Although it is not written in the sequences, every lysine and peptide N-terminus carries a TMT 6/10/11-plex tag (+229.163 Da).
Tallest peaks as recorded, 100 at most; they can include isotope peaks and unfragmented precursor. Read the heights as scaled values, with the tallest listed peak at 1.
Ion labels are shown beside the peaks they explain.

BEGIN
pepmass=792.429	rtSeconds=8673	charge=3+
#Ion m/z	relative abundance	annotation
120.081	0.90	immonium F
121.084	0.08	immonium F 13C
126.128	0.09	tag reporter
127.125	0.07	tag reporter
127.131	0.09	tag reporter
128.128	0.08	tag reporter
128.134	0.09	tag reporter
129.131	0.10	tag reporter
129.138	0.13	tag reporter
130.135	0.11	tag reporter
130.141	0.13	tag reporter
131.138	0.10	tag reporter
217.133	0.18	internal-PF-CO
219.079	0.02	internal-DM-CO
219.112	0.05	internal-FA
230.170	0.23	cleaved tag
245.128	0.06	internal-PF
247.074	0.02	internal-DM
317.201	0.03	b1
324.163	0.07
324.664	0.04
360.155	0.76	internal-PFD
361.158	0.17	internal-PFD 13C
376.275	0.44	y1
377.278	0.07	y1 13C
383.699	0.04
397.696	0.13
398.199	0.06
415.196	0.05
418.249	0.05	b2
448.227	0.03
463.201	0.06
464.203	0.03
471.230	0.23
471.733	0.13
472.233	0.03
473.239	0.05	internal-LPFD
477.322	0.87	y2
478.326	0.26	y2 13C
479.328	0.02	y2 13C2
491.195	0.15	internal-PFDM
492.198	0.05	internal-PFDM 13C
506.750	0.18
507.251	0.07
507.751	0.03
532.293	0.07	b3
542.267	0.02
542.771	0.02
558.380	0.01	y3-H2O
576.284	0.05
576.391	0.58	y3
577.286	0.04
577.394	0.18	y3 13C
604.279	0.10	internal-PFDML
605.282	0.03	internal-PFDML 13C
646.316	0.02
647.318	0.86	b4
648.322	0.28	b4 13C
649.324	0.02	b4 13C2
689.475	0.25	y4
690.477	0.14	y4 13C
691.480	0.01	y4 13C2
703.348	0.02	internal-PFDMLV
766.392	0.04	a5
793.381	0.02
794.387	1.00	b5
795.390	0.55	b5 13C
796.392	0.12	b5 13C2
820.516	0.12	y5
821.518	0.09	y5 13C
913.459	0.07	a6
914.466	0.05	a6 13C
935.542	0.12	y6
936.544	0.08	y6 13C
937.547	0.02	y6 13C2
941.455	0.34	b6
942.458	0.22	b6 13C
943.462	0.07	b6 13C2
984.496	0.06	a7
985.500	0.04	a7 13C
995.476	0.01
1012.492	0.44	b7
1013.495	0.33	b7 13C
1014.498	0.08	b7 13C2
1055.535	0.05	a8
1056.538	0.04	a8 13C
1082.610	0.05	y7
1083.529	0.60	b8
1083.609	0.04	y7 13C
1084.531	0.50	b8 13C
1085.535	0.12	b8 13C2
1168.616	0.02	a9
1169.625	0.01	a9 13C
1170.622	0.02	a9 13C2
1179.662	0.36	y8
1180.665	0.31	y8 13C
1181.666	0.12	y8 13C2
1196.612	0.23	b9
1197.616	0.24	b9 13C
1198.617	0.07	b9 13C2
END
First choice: STNDFFAALPFDMLVTK (99%)
Modifications: only the fixed ones; Molecular formula: C105[13C]8H173N21[15N]2O30S; Share of listed intensity explained: 91%; Bond coverage: 16 of 16; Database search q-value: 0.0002; Source protein: RH24258p (Jhbp14, Q8SXF9); Residues: 245-261

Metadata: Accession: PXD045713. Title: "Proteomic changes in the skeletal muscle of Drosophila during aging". Sample origin: Drosophila melanogaster. Sample conditions: run type: fraction series; strain: w1118; material: thorax (skeletal muscle), male; mixed conditions: age 1 week and 8 weeks; fraction: 10. Cleaved with trypsin. Precursors were fragmented using HCD; instrument: Orbitrap Fusion.